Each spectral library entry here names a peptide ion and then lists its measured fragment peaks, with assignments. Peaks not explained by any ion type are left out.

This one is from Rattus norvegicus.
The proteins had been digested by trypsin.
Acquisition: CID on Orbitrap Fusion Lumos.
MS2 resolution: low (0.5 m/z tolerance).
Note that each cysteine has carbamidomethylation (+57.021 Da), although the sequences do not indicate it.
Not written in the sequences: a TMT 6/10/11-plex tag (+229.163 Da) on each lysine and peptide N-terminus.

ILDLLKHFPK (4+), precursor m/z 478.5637
376.30 7 = y(1)
431.42 100 = b(7) 3+
447.81 77 = y(7) 3+
473.28 86 = y(2)
571.36 35 = b(3)
572.37 10 = b(3) M+1
578.10 81 = b(6) 2+
620.35 6 = y(3)
621.44 2 = y(3) M+1
646.60 48 = b(7) 2+
684.37 5 = b(4)
685.38 2 = b(4) M+1
Assignment confidence: 99%

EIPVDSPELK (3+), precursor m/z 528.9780
358.30 100 = y(1)-H2O or y(4) 2+
376.28 65 = y(1)
377.24 6 = y(1) M+1
392.43 10 = b(5) 2+
401.82 26 = y(5) 2+
426.81 5 = b(6)-H2O 2+
435.80 18 = b(6) 2+
450.29 10 = y(6)-H2O 2+
459.39 7 = y(6) 2+
471.30 2 = y(2)-H2O
472.28 13 = b(2)
473.26 2 = b(2) M+1
475.38 14 = b(7)-H2O 2+
484.29 4 = b(7) 2+
489.36 26 = y(2)
490.28 4 = y(2) M+1
522.99 31 = prec-H2O 3+
539.80 9 = b(8)-H2O 2+
548.89 33 = b(8) 2+
596.46 16 = b(9)-H2O 2+
605.28 40 = b(9) 2+
618.39 11 = y(3)
619.36 2 = y(3) M+1
668.41 17 = b(4)
669.35 4 = b(4) M+1
715.43 16 = y(4)
716.45 4 = y(4) M+1
783.41 17 = b(5)
852.41 5 = b(6)-H2O
870.45 48 = b(6)
871.46 14 = b(6) M+1
1078.58 3 = b(8)-H2O
1096.57 5 = b(8)
1097.50 3 = b(8) M+1
Assignment confidence: 99%

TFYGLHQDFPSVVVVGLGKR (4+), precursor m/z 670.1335
474.86 38 = b(6) 2+
538.96 44 = b(7) 2+
596.23 77 = b(8) 2+
622.05 11 = y(10) 2+
623.20 61 = y(15) 3+
698.38 18 = b(4)
699.39 8 = b(4) M+1
744.21 100 = y(12) 2+
759.31 17 = y(5)
783.38 9 = y(19) 3+ or a(5)
801.67 99 = y(13) 2+
811.45 75 = b(5) or b(12) 2+
860.94 8 = b(13) 2+
865.70 83 = y(14) 2+
948.45 16 = b(6)
949.42 9 = b(6) M+1
Assignment confidence: 99%

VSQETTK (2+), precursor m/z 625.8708
301.22 18 = a(1)
329.28 30 = b(1)
376.21 21 = y(1)
388.24 3 = a(2)
416.23 11 = b(2)
477.26 14 = y(2)
516.23 4 = a(3)
526.24 4 = b(3)-H2O
544.40 15 = b(3)
578.31 33 = y(3)
616.99 100 = prec-H2O 2+
673.42 32 = b(4)
707.37 20 = y(4)
746.35 3 = a(5)
774.42 12 = b(5)
818.36 3 = y(5)-NH3
835.44 15 = y(5)
857.36 4 = b(6)-H2O
875.42 15 = b(6)
904.47 5 = y(6)-H2O
922.49 89 = y(6)
923.44 7 = y(6) M+1
Assignment confidence: 99%

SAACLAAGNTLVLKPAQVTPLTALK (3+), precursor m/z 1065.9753
732.37 8 = b(5)
803.44 13 = b(6)
863.13 17 = y(12) 2+
871.54 20 = y(6)
872.54 8 = y(6) M+1
874.38 8 = b(7)
906.17 10 = b(14)-H2O 2+
915.22 100 = b(14) 2+
919.75 15 = y(13) 2+
972.59 10 = y(7)
973.70 6 = y(7) M+1
999.18 7 = b(16) 2+
1025.83 10 = y(15) 2+
1112.75 8 = b(18) 2+
1163.44 28 = b(19) 2+
1197.69 9 = y(19) 2+
1232.91 11 = y(20) 2+
1358.64 13 = b(12)
1367.85 57 = y(11)
1368.88 33 = y(11) M+1
1410.93 6 = b(24) 2+
Assignment confidence: 99%

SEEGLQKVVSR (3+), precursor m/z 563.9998
175.15 8 = y(1)
409.30 7 = y(5) 2+
446.15 22 = b(2)
460.16 9 = y(4)
473.35 10 = y(6) 2+
529.96 9 = y(7) 2+
575.24 19 = b(3)
615.74 50 = b(7) 2+
622.89 40 = y(9) 2+
632.29 17 = b(4)
665.32 48 = b(8) 2+
687.55 15 = y(10) 2+
714.93 50 = b(9) 2+
758.51 100 = b(10) 2+
Assignment confidence: 99%